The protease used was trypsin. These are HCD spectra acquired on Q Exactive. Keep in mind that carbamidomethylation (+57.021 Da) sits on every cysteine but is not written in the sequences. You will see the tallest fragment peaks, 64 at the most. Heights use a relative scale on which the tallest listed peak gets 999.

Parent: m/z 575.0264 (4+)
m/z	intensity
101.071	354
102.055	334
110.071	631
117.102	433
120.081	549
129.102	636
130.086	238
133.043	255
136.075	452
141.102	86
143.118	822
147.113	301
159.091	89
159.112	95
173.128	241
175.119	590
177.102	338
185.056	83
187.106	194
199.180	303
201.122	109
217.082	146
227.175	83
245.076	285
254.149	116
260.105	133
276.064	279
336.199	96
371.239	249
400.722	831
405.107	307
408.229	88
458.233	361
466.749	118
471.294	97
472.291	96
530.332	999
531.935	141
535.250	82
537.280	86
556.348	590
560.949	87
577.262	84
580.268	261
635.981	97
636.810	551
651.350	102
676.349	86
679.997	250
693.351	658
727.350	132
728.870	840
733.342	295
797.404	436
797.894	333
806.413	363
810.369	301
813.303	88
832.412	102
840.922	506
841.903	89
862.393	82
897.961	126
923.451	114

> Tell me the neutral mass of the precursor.
Neutral mass = 4 × (m/z − 1.00728) = 2296.076 Da.

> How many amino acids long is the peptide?
Length: 20 residues.

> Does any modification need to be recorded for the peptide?
No modifications to list.

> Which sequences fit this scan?
VCDELSHALIEDDEGSRPVR - 0.99

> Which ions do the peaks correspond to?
{"102.055": "imm(E)", "110.071": "imm(H)", "133.043": "imm(C(cam))", "175.119": "y1", "260.105": "b2", "336.199": "y6++", "371.239": "y3", "400.722": "y7++", "405.107": "int. CDE", "458.233": "y8++", "531.935": "y14+++", "560.949": "y15+++", "580.268": "y10++", "636.810": "y11++", "679.997": "y18+++", "693.351": "y12++", "728.870": "y13++", "733.342": "y19+++", "797.404": "y14++", "832.412": "y15-NH3++", "840.922": "y15++"}

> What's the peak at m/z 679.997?
Ion: y18+++. m/z: 679.997. Corresponds to the last 18 residues (DELSHALIEDDEGSRPVR), charge 3+.

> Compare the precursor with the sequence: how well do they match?
Calculated m/z 575.0261 implies an error of +0.5 ppm.

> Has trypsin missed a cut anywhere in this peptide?
No site was missed.

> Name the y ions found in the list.
y1, y3, y6, y7, y8, y10, y11, y12, y13, y14, y15, y18 and y19.